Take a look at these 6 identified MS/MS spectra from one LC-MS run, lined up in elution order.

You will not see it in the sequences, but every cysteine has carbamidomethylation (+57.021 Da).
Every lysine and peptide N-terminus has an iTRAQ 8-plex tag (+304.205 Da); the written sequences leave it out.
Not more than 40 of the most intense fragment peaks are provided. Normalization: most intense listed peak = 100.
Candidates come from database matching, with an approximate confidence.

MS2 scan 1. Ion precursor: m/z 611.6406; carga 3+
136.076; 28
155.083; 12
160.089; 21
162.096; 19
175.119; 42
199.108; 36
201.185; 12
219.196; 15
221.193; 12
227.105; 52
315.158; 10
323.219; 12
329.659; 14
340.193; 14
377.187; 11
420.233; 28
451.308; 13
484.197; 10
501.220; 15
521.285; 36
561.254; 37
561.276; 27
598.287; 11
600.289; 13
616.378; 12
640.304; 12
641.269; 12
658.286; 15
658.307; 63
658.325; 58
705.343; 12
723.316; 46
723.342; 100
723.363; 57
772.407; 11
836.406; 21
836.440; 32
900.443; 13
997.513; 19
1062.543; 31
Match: TDSDIPEIPPSSDR
Match probability: 99%
Labelled peaks: 175.119 y1, 329.659 y6(2+), 521.285 b2, 561.254 y5, 640.304 y6-H2O, 658.307 y6, 705.343 b4-H2O, 723.342 b4, 836.440 b5, 900.443 y8, 997.513 y9, 1062.543 b7

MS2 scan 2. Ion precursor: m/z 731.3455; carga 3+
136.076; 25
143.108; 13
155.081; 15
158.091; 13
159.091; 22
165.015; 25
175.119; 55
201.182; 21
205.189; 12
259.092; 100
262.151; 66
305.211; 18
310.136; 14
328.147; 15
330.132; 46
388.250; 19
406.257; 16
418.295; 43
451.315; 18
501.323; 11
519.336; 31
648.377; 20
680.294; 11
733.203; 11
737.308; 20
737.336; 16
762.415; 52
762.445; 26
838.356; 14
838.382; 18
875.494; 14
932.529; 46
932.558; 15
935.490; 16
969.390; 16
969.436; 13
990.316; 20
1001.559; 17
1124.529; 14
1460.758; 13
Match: ITENIGCVM(+15.99)TGM(+15.99)TADSR
Match probability: 90%
Labelled peaks: 158.091 y1-NH3, 175.119 y1, 262.151 y2, 305.211 whole tag, 418.295 b1, 519.336 b2, 648.377 b3, 762.445 b4, 932.529 b6

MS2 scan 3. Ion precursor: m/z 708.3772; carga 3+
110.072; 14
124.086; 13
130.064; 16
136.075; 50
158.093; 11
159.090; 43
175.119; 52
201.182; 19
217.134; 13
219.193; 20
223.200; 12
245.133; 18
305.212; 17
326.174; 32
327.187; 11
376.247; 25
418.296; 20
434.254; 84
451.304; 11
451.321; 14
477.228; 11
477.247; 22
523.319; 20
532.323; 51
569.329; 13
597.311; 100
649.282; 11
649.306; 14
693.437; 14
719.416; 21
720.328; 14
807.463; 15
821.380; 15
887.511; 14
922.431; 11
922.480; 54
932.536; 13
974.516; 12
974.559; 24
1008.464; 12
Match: EYPIDVQSNQLPFLR
Match probability: 90%
Labelled peaks: 136.075 Imm-Y, 158.093 y1-NH3, 175.119 y1, 305.212 whole tag, 326.174 PID internal, 434.254 b1, 532.323 y4, 569.329 a2, 597.311 b2, 807.463 b4, 887.511 y7, 922.480 b5

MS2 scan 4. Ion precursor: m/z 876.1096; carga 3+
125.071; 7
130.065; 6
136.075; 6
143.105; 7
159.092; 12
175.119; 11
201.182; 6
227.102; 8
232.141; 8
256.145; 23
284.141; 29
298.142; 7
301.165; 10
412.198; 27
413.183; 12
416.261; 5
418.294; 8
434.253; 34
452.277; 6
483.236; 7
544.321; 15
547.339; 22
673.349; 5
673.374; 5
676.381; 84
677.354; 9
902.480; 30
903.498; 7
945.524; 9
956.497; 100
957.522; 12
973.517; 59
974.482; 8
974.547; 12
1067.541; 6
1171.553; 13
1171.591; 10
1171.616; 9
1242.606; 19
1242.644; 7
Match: ELEPEAPWQASQPWEQALGR
Match probability: 99%
Labelled peaks: 159.092 Imm-W, 175.119 y1, 227.102 EP internal, 232.141 y2, 256.145 PW-CO internal, 284.141 PW internal, 298.142 PEA internal, 412.198 PWQ internal, 413.183 PWE internal, 416.261 y4, 434.253 b1, 483.236 APWQ internal, 544.321 y5, 547.339 b2, 676.381 b3, 902.480 b5, 945.524 a6, 956.497 y8, 973.517 b6, 1067.541 y9-NH3, 1171.591 y10, 1242.606 y11

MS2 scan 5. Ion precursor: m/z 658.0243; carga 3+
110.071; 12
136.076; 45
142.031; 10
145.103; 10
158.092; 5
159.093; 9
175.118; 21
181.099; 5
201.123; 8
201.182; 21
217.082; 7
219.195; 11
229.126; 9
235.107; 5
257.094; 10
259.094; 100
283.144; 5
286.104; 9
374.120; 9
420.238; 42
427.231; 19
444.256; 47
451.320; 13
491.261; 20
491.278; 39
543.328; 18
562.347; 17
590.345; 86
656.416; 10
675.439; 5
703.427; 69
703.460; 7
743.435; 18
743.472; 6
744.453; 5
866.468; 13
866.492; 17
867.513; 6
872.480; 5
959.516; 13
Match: DAVLYFSESLVPTAR
Match probability: 99%
Labelled peaks: 136.076 Imm-Y, 158.092 y1-NH3, 175.118 y1, 201.123 SL internal, 217.082 SE internal, 229.126 y2-NH3, 235.107 FS internal, 420.238 b1, 427.231 y4-NH3, 444.256 y4, 491.278 b2, 543.328 y5, 562.347 a3, 590.345 b3, 656.416 y6, 703.427 b4, 743.435 y7, 866.492 b5, 872.480 y8, 959.516 y9

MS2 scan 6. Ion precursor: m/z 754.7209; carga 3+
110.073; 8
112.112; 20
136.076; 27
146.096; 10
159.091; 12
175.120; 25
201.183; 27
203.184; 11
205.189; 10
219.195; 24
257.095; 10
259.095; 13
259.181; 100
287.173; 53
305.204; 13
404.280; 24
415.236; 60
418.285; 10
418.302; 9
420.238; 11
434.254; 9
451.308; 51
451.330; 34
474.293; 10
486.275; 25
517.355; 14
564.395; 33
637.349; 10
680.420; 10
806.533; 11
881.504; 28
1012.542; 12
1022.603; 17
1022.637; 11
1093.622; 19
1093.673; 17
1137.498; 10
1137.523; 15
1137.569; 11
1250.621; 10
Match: VLYSNMLGEENAYLWR
Match probability: 90%
Labelled peaks: 136.076 Imm-Y, 159.091 Imm-W, 175.120 y1, 404.280 b1, 637.349 y4, 680.420 b3, 881.504 b5, 1012.542 b6, 1137.523 y9, 1250.621 y10

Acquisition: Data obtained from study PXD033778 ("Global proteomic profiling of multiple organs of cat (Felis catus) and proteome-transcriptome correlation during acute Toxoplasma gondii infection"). The sample is from Felis catus. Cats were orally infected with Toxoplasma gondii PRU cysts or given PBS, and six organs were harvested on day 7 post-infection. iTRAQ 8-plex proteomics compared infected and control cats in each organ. Recorded for this sample: time: 7 days post-infection. The digesting enzyme was trypsin. Instrument of acquisition: TripleTOF 5600.